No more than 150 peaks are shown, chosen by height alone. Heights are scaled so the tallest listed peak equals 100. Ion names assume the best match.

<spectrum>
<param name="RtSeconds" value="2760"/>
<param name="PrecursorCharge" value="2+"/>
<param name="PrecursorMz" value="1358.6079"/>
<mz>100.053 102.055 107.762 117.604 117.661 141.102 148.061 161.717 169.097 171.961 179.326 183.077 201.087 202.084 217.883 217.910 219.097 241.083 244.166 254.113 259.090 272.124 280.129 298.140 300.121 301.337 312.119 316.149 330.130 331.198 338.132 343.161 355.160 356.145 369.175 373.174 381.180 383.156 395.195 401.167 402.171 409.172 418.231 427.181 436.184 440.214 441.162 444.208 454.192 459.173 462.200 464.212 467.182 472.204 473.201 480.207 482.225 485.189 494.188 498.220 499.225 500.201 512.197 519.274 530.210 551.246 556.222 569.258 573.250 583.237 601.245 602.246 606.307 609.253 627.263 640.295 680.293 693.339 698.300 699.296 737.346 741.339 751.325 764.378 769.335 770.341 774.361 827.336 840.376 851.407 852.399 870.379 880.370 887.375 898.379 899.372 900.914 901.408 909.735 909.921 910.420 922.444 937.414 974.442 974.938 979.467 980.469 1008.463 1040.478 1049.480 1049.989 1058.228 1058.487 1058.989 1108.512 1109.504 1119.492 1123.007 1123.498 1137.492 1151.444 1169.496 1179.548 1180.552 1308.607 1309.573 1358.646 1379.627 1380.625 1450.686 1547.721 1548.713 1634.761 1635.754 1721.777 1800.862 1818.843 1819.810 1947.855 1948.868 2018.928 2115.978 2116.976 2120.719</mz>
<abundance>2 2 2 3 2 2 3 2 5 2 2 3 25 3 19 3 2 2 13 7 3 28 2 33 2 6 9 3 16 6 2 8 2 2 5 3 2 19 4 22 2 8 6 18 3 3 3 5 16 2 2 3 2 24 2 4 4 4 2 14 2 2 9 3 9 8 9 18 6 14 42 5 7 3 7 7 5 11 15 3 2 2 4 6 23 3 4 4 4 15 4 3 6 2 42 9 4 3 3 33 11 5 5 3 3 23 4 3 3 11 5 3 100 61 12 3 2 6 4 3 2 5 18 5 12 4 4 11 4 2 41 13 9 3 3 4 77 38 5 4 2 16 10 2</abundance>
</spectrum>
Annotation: 102.055 = a1, 141.102 = int PA-28, 169.097 = int PA, 183.077 = b2-18, 201.087 = b2, 244.166 = y2, 254.113 = b3-18, 272.124 = b3, 280.129 = int AEP-18, 298.140 = int AEP, 312.119 = int EAE-18, 330.130 = int EAE, 331.198 = y3, 343.161 = int AAEA, 369.175 = int AEPA, 373.174 = a4, 383.156 = b4-18, 395.195 = int PAEP, 401.167 = b4, 402.171 = b4 M+1, 418.231 = y4, 427.181 = int EAEP, 440.214 = int PSSPA, 444.208 = a5, 454.192 = b5-18, 472.204 = b5, 482.225 = int PAEPS, 519.274 = y5, 569.258 = int PAEPSS, 573.250 = a6, 583.237 = b6-18, 601.245 = b6, 602.246 = b6 M+1, 606.307 = y6, 680.293 = b7-18, 693.339 = y7, 698.300 = b7, 741.339 = a8, 751.325 = b8-18, 764.378 = y8, 769.335 = b8, 770.341 = b8 M+1, 774.361 = y17^2+, 851.407 = y9, 852.399 = y19-18^2+, 870.379 = a9, 880.370 = b9-18, 898.379 = b9, 900.914 = y20-18^2+, 901.408 = y20-18^2+ M+1, 909.921 = y20^2+, 910.420 = y20^2+ M+1, 922.444 = y10, 974.442 = y21^2+, 974.938 = y21^2+ M+1, 979.467 = y11, 980.469 = y11 M+1, 1049.480 = y23-18^2+, 1049.989 = y23-18^2+ M+1, 1058.487 = y23^2+, 1058.989 = y23^2+ M+1, 1108.512 = y12, 1123.007 = y24^2+, 1169.496 = b12, 1179.548 = y13, 1180.552 = y13 M+1, 1379.627 = y15, 1380.625 = y15 M+1, 1547.721 = y17, 1548.713 = y17 M+1, 1634.761 = y18, 1635.754 = y18 M+1, 1721.777 = y19, 1818.843 = y20, 2018.928 = y22, 2115.978 = y23, 2116.976 = y23 M+1
Rank 1: EAAEAEPAEPSSPAAEAEGASASSTSSPK (0.99)
Formula: C110H174N30O50 | Monoisotopic mass: 2715.1995 Da | Explained intensity: 77% | Cleavages seen: 24 of 28 | Protein's organism: Mus musculus | Precursor neutral mass: 2715.201 Da | Order taken from the database: E1-A2, P13-A14, A15-E16, P28-K29

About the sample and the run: Sample origin: Mus musculus. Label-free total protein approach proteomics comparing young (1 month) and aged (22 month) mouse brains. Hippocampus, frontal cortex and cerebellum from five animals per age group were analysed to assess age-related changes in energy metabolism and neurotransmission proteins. Sample details: strain: C57BL/10J; extract: SDS lysate, MED FASP LysC and trypsin digest. The protease here was trypsin. Instrument: Q Exactive HF, HCD.